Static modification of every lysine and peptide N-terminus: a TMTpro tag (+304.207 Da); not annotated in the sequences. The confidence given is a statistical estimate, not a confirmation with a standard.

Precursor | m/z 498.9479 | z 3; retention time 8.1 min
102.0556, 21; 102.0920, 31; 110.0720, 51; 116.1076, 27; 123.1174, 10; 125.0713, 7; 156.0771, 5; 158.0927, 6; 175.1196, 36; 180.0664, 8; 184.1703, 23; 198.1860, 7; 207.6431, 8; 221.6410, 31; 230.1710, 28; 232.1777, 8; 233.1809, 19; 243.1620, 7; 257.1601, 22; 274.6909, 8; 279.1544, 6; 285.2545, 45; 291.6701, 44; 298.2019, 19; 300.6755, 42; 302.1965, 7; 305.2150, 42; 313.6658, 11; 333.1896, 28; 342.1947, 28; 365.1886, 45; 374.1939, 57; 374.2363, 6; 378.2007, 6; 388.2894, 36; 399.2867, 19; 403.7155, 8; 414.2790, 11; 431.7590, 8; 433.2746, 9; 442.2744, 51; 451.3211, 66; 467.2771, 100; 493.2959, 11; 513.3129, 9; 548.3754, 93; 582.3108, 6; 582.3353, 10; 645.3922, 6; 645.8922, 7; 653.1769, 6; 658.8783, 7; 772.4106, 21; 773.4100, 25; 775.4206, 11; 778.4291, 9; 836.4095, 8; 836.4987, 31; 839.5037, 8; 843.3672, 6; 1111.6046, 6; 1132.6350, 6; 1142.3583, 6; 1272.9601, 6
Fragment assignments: 451.3211 [y1]; 548.3754 [y2]; 274.6909 [y2 2+]; 442.2744 [b1]; 221.6410 [b1 2+]; 513.3129 [b2]; 257.1601 [b2 2+]; 300.6755 [b3 2+]; 374.1939 [b4 2+]; 582.3353 [b3-H2O]; 291.6701 [b3-H2O 2+]; 365.1886 [b4-H2O 2+]; 414.2790 [a1]; 102.0556 [imm(E)]; 110.0720 [imm(H)]; 305.2150 [whole tag]
Matches:
1. HASM[+15.9949]AEPK | 98%
Molecular formula: C52[13C]14H109N13[15N]4O19S
Calculated mass: 1493.8157 Da
Precursor mass error: +4.1 ppm
Explained intensity: 45%
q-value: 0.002
Organism: Mus musculus
Precursor neutral mass: 1493.822 Da
Stretches of unproven order: A5-E6

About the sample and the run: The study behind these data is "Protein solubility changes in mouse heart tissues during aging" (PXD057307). Taxon: Mus musculus. Sample details: material: heart tissue; fraction: 31. Digestion was done with trypsin. Fragmentation by HCD; spectra measured on Q Exactive HF.